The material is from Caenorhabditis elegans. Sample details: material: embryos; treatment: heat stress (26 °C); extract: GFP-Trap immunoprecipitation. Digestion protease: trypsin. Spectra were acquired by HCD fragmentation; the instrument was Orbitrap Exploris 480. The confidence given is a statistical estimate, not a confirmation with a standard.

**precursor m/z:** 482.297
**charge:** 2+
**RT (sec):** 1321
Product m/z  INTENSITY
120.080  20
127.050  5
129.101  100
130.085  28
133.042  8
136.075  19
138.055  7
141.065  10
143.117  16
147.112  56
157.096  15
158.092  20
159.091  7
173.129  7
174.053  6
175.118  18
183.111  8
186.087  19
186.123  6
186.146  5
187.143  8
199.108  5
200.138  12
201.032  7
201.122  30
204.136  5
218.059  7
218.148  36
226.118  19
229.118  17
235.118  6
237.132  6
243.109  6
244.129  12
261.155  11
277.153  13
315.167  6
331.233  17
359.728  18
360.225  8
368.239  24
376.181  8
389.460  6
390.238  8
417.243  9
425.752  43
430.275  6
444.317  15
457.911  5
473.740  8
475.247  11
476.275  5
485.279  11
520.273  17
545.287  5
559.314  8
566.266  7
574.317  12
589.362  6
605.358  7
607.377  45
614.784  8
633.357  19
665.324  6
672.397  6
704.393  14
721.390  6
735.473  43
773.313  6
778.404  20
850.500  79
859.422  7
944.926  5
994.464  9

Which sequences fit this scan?
1. IDKYLIAK [almost certain]

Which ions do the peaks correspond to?
147.11 = y_1, 218.15 = y_2, 331.23 = y_3, 444.32 = y_4, 607.38 = y_5, 735.47 = y_6, 368.24 = y_6^2+, 850.50 = y_7, 425.75 = y_7^2+, 229.12 = b_2, 520.27 = b_4, 633.36 = b_5, 129.10 = y_1-H2O, 130.09 = y_1-NH3, 200.14 = y_2-H2O, 359.73 = y_6-NH3^2+, 417.24 = y_7-NH3^2+, 201.12 = a_2, 605.36 = a_5, 244.13 = int. DK, 277.15 = int. YL, 390.24 = int. YLI, 136.08 = immonium Y

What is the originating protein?
phosphoglucomutase (alpha-D-glucose-1,6-bisphosphate-dependent) (pgm-1, Q21742), residues 158 to 165.

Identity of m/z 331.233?
For m/z 331.233, the assignment is y_3: the last 3 residues (IAK), charge 1+.

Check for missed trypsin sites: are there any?
Missed sites: 1, after K3.

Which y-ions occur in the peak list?
y1, y2, y3, y4, y5, y6 and y7.